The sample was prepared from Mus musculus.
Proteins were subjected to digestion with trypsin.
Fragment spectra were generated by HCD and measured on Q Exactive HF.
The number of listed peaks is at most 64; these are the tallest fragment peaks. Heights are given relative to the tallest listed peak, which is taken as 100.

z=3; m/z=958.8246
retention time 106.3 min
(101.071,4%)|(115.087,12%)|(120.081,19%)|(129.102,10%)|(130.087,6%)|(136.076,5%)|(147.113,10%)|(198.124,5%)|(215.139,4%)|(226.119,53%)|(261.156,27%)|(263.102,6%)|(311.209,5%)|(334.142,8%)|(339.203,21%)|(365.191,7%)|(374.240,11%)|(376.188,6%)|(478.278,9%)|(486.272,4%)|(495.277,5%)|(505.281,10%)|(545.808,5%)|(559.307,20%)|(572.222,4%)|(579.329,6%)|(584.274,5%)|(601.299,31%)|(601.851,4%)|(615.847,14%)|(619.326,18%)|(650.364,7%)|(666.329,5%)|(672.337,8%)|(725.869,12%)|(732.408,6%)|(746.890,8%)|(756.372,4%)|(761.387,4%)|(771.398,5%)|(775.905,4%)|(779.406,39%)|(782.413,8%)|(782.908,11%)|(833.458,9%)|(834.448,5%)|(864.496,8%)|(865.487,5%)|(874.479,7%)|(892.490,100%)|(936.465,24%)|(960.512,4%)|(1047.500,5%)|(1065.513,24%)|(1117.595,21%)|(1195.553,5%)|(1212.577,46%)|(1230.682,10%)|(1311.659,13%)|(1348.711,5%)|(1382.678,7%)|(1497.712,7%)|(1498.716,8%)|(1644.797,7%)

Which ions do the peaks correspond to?
147.113 = y(1), 261.156 = y(2), 374.240 = y(3), 505.281 = y(4), 619.326 = y(5), 732.408 = y(6), 833.458 = y(7), 936.465 = y(8), 1065.513 = y(9), 1212.577 = y(10), 1382.678 = y(12), 1497.712 = y(13), 365.191 = b(4), 478.278 = b(5), 579.329 = b(6), 650.364 = b(7), 779.406 = b(8), 892.490 = b(9), 495.277 = b(10) 2+, 1117.595 = b(11), 559.307 = b(11) 2+, 1230.682 = b(12), 615.847 = b(12) 2+, 746.890 = b(14) 2+, 782.413 = b(15) 2+, 129.102 = y(1)-H2O, 130.087 = y(1)-NH3, 1047.500 = y(9)-H2O, 1195.553 = y(10)-NH3, 874.479 = b(9)-H2O, 486.272 = b(10)-H2O 2+, 864.496 = a(9), 198.124 = PQ-CO internal, 215.139 = IT internal, 226.119 = PQ internal, 263.102 = FD internal, 334.142 = FDA internal, 339.203 = IPQ internal, 376.188 = IFD internal, 601.299 = PQIFD internal, 672.337 = PQIFDA internal, 101.071 = imm(Q), 120.081 = imm(F), 782.908 = b(15) 2+ isotope, 1498.716 = y(13) isotope

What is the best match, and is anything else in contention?
LGGHITAEIPQIFDAVFECTLNMINK
Certainty: confident

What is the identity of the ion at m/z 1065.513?
Ion: y(9). m/z: 1065.513. Corresponds to the last 9 residues (ECTLNMINK), charge 1+.

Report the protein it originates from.
Exportin-1 (Xpo1, Q6P5F9), residues 811 to 836.

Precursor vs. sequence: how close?
That is an error of +2.2 ppm, since the calculated m/z is 958.8225.